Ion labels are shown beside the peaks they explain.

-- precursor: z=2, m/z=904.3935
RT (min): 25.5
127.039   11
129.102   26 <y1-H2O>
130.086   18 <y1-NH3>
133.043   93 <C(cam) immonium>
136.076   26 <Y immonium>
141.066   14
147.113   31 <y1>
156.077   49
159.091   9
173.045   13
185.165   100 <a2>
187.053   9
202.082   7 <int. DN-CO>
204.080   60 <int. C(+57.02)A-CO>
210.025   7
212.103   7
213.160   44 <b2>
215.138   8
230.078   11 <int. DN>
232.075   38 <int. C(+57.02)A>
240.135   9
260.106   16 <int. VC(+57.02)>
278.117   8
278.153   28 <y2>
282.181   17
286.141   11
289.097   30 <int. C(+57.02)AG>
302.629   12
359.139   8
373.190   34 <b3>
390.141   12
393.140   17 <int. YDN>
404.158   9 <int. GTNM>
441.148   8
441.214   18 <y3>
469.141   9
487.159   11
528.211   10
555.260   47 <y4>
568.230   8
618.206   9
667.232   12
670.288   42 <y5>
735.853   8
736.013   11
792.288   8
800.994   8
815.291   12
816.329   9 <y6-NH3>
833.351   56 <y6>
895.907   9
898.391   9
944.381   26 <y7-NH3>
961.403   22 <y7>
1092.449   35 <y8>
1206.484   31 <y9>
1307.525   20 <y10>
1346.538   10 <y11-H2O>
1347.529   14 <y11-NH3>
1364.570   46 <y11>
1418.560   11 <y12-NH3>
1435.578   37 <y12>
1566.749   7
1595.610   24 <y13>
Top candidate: LVC(+57.02)AGTNMQYDNYMK
Confidence: near certain
Chemical formula: C76H118N20O25S3
Theoretical neutral mass: 1806.7739 Da
Mass error: -0.8 ppm
Share of listed intensity explained: 75%
Bonds covered: 13 of 14
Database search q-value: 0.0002
From protein: Zinc finger protein, putative (PF3D7_1008100, Q8IJW2)
Protein positions: 104-118
Protein's organism: Plasmodium falciparum
Measured neutral mass: 1806.772 Da
Order not fixed by the main ion series: L1-V2

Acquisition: The sample analysed here came from Plasmodium falciparum 3D7. The sample: genotype: episomal PfRbx1-myc expression; treatment: Myc-Trap immunoprecipitation; extract: anti-Myc immunoprecipitate eluate. Peptides were produced with trypsin as the protease. MS instrument: Q Exactive HF | fragmentation: HCD.